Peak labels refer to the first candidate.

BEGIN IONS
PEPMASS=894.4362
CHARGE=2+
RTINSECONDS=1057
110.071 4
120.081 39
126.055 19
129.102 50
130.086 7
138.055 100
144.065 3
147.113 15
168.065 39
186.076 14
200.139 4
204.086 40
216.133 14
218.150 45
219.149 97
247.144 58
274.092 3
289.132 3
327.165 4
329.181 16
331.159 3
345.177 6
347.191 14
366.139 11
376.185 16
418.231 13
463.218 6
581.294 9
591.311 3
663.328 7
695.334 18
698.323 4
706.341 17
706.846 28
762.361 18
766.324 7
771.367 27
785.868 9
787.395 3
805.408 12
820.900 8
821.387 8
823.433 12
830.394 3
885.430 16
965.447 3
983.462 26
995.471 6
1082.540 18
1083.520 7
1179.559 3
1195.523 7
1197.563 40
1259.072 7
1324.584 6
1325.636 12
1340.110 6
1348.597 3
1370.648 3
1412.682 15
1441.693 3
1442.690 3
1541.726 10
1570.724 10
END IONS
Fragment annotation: y1 at 147.113, y2 at 218.150, y3 at 347.191, y4 at 418.231, y5 at 581.294, y6 at 695.334, y7 at 823.433, y8 at 983.462, y9 at 1082.540, y10 at 1197.563, y11 at 1325.636, y11++ at 663.328, y12 at 1412.682, y12++ at 706.846, y13 at 1541.726, y13++ at 771.367, y14++ at 820.900, b2 at 247.144, b3 at 376.185, b4 at 463.218, b5 at 591.311, b6 at 706.341, b7 at 805.408, b8 at 965.447, b11 at 1370.648, b12 at 1441.693, b13 at 1570.724, b13++ at 785.868, b14++ at 821.387, y1-H2O at 129.102, y1-NH3 at 130.086, y2-H2O at 200.139, y3-H2O at 329.181, y10-H2O at 1179.559, y12-NH3++ at 698.323, y13-H2O++ at 762.361, b7-H2O at 787.395, a2 at 219.149, precursor-H2O++ at 885.430, internal SK at 216.133, internal C(cam)K at 289.132, internal ESK-H2O at 327.165, internal SKD at 331.159, internal ESK at 345.177, imm F at 120.081, b12 13C at 1442.690
Top hit: FVESKDVC(cam)KNYAEAK, 0.99
Elemental formula: C78H122N20O26S
From protein: Albumin (ALB, P02768)
Residues: 333-347
Organism: Homo sapiens

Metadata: Sample species: Homo sapiens. Sample details: material: urine; clinical group: healthy; extract: protein fraction (ultrafiltration retentate, digested); fraction: fraction 7-9; method: LC-MS/MS, Q Exactive. MS/MS fragmentation: HCD.